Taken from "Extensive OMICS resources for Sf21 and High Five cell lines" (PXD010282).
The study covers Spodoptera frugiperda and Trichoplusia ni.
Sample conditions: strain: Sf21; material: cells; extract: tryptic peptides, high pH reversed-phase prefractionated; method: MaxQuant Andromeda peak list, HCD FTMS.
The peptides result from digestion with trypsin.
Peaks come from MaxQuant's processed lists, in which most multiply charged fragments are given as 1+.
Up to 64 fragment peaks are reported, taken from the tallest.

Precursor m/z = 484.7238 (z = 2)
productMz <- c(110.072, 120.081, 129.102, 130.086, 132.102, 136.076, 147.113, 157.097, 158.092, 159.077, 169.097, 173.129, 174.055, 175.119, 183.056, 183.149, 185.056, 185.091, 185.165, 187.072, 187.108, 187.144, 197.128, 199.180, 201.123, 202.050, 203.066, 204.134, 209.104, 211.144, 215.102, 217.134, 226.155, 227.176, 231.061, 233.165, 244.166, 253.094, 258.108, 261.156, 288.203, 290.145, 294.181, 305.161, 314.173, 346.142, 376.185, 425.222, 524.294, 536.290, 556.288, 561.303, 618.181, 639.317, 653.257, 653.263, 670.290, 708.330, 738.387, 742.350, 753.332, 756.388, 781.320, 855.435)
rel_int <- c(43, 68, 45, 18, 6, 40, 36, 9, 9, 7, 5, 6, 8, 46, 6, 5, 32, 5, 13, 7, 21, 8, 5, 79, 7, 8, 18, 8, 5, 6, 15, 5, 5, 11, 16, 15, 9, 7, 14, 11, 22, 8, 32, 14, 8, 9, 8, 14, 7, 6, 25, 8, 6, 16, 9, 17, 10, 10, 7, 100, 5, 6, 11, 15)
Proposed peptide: DDVDVMFK, firm
Calculated monoisotopic mass: 967.4321 Da
Error: +1.0 ppm
Intensity explained: 28%
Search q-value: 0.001
Observed mass: 967.433 Da
Residues the ladder does not order: none
Annotation:
120.08 immonium F
129.10 y1-H2O
130.09 y1-NH3
147.11 y1
203.07 a2
231.06 b2
294.18 y2
314.17 int(VDV)
346.14 int(DVM)
425.22 y3
524.29 y4
639.32 y5
738.39 y6